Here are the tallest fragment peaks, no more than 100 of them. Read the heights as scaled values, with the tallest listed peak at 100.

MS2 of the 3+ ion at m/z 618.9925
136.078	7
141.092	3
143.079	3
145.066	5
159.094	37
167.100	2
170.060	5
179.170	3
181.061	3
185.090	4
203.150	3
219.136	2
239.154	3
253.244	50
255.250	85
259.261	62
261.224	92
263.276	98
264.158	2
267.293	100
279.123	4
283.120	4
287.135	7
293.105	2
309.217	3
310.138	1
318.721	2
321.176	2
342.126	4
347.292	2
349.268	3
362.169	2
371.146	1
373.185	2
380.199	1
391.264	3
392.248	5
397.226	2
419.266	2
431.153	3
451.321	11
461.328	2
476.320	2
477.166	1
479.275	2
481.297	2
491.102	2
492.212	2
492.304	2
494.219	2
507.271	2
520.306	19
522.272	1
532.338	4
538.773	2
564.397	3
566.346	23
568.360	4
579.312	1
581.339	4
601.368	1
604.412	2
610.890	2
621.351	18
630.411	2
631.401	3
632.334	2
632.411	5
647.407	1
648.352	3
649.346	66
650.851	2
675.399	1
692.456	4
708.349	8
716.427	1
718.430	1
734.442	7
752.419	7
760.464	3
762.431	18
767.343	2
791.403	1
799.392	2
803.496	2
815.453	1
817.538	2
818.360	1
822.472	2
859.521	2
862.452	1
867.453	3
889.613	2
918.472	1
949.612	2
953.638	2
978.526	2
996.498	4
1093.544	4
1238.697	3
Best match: (tmtpro)-SQELPEDWDK(tmtpro)
Match confidence: very high
Runners-up: none
Calculated mass: 1853.9656 Da
Precursor mass error: -5.4 ppm
Share of listed intensity explained: 24%
Cleavages seen: 9 of 9
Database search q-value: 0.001
Termini: one end was not made by the enzyme
Order taken from the database: none
Peak annotations: 649.346: b3 | 159.094: immonium W | 566.346: y2 | 520.306: b2 | 621.351: a3 | 762.431: b4 | 451.321: y1 | 752.419: y3 | 392.248: b1 | 996.498: y5 | 1093.544: y6 | 867.453: y4 | 431.153: internal-EDW | 492.304: a2 | 538.773: y6-NH3²⁺

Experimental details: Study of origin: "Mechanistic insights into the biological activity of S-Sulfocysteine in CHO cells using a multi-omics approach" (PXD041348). The sample was prepared from Cricetulus griseus. Recorded for this sample: run type: fraction series; strain: CHO-K1 GS; material: cells; extract: tryptic peptides, high pH reversed-phase fraction; fraction: fraction 1. The protease here was trypsin. The experiment used timsTOF Pro as its mass spectrometer.